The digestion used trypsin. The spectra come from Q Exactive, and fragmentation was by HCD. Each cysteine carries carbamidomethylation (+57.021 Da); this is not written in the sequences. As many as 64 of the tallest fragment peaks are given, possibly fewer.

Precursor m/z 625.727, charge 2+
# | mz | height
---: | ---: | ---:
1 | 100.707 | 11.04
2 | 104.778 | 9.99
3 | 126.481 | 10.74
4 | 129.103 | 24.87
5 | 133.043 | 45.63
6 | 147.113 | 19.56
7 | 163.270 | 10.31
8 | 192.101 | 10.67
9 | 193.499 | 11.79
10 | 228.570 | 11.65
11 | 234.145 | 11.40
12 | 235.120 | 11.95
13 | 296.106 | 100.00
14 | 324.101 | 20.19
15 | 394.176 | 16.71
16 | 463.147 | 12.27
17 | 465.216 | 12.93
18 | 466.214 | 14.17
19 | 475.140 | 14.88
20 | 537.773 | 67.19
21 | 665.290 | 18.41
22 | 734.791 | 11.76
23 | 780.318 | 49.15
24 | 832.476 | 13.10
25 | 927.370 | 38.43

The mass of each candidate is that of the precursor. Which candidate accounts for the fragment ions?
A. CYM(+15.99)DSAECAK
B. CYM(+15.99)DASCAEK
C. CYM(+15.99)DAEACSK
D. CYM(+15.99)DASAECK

C, peptide CYM(+15.99)DAEACSK. b and y ions matched in the spectrum: 5 for A, 5 for B, 7 for C and 5 for D.

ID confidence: very strong, 99%
Peak assignments:
ion	m/z
y1-H2O	129.103
a1	133.043
y1	147.113
y2	234.145
a2	296.106
b2	324.101
y3	394.176
int(M(+15.99)DAE)	463.147
y4	465.216
y6	665.290
y7	780.318